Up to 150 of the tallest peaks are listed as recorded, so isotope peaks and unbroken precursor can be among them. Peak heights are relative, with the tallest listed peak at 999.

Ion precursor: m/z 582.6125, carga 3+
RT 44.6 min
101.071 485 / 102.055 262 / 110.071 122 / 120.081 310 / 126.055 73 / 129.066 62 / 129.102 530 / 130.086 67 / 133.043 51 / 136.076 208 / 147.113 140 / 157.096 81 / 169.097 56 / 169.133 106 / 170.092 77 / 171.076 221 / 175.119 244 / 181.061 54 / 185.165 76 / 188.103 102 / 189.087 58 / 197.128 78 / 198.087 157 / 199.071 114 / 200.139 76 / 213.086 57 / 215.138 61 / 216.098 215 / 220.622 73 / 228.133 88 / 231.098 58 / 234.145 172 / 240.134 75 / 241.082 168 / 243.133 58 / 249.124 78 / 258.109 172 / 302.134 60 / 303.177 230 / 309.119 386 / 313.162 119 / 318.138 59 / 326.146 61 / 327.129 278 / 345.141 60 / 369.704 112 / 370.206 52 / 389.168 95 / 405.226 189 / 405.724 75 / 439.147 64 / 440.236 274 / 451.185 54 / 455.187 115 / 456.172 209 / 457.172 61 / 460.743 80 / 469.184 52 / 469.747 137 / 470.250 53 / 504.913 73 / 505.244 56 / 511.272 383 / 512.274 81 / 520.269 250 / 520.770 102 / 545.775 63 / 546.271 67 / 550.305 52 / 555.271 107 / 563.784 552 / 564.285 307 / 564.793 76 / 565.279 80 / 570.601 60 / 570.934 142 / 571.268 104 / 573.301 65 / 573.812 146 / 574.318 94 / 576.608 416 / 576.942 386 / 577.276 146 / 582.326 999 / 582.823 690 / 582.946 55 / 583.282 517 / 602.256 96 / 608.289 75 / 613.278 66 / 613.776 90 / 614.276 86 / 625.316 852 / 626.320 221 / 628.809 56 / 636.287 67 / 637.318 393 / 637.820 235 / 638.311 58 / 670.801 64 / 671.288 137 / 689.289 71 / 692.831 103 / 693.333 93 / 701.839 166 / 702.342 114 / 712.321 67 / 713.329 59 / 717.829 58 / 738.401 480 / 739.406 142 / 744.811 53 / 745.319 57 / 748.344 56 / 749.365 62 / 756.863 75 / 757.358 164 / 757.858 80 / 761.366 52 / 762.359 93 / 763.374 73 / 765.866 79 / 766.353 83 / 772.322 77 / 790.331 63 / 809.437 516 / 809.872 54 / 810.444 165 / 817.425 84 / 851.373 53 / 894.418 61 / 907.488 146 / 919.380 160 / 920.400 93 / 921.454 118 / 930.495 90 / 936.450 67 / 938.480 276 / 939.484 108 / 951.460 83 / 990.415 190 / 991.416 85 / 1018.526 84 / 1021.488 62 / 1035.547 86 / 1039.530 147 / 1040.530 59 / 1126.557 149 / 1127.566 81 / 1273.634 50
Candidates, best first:
* QSQEFSTEALNAHQR: confident, 99%
Modifications: none
Elemental formula: C72H112N24O27
Explained intensity: 61%
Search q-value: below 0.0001
Observed mass: 1744.816 Da
Residues whose order the peaks leave open: Q1-S2
Peak assignments: y1 at 175.119, y2 at 303.177, y3 at 440.236, y3(2+) at 220.622, y4 at 511.272, y5 at 625.316, y5(2+) at 313.162, y6 at 738.401, y6(2+) at 369.704, y7 at 809.437, y7(2+) at 405.226, y8 at 938.480, y8(2+) at 469.747, y9 at 1039.530, y9(2+) at 520.269, y10 at 1126.557, y10(2+) at 563.784, y11 at 1273.634, y11(2+) at 637.318, y12(2+) at 701.839, y13(2+) at 765.866, b2 at 216.098, y5-NH3 at 608.289, y8-NH3 at 921.454, y8-H2O(2+) at 460.743, y10-NH3(2+) at 555.271, y11-NH3(2+) at 628.809, y12-H2O(2+) at 692.831, y13-H2O(2+) at 756.863, y13-NH3(2+) at 757.358, b2-H2O at 198.087, b2-NH3 at 199.071, b3-H2O at 326.146, b3-NH3 at 327.129, b4-H2O at 455.187, b4-NH3 at 456.172, b5-H2O at 602.256, b6-H2O at 689.289, b7-H2O at 790.331, b8-H2O at 919.380, b9-H2O at 990.415, a1 at 101.071, a2 at 188.103, precursor-H2O(3+) at 576.608, ST-H2O internal at 171.076, ST internal at 189.087, LN-CO internal at 200.139, TE-H2O internal at 213.086, LN internal at 228.133, TE internal at 231.098, QE internal at 258.109, TEA internal at 302.134, SQE internal at 345.141, ALNA internal at 370.206, STEA internal at 389.168, Imm-E at 102.055, Imm-H at 110.071, Imm-F at 120.081, y7(2+)+i at 405.724, b4-NH3+i at 457.172, y8(2+)+i at 470.250, y4+i at 512.274, y9(2+)+i at 520.770, y10(2+)+i at 564.285, precursor-H2O(3+)+i at 576.942, precursor-H2O(3+)+2i at 577.276, y5+i at 626.320, y11(2+)+i at 637.820, y12-H2O(2+)+i at 693.333, y12(2+)+i at 702.342, y6+i at 739.406, y13-NH3(2+)+i at 757.858, y7+i at 810.444, y8+i at 939.484, b9-H2O+i at 991.416, y9+i at 1040.530, y10+i at 1127.566

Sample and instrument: Protein cleavage by trypsin. The instrument was Orbitrap Exploris 480, and the fragmentation method was HCD.